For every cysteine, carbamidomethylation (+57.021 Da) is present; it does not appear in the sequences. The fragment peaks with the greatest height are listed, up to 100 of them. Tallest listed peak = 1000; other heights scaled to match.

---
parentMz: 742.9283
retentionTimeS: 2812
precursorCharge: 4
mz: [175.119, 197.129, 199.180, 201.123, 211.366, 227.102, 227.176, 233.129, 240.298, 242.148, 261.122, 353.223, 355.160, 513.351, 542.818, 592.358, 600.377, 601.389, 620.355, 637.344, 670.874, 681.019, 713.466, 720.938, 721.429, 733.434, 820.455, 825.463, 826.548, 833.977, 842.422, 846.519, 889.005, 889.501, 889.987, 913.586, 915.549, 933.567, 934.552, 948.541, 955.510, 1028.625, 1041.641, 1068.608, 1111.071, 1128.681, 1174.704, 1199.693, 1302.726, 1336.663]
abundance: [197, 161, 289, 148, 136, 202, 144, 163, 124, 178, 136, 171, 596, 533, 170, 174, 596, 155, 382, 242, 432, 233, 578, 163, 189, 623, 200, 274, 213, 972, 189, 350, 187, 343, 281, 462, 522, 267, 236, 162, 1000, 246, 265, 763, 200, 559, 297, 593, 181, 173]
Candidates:
- LLQQHIISLQQPEQLASQSLLSPLKR (99%)
Modified residues: none
Calculated monoisotopic mass: 2967.6869 Da
Precursor error: -1.0 ppm
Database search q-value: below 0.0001
Residues the ladder does not order: Q3-H5, L9-Q10, P12-E13, Q14-L15, P23-K25
Peak identities:
175.119 → y1
199.180 → a2
201.123 → internal IS
227.102 → internal PE
227.176 → b2
242.148 → internal LQ
355.160 → internal QPE
513.351 → y4
592.358 → a5
600.377 → y5
620.355 → b5
713.466 → y6
720.938 → y13 2+
733.434 → b6
820.455 → b14-NH3 2+
825.463 → y15-NH3 2+
826.548 → y7
833.977 → y15 2+
846.519 → b7
889.005 → y16-H2O 2+
889.501 → y16-NH3 2+
913.586 → y8
915.549 → b8-H2O
933.567 → b8
955.510 → b17-H2O 2+
1028.625 → b9-H2O
1041.641 → y9
1128.681 → y10
1174.704 → b10
1199.693 → y11

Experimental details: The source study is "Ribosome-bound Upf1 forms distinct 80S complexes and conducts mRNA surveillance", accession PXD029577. The sample is from Saccharomyces cerevisiae. Recorded for this sample: method: Orbitrap Fusion Lumos, C-terminal FLAG tag dataset. Peptides were produced with trypsin as the protease.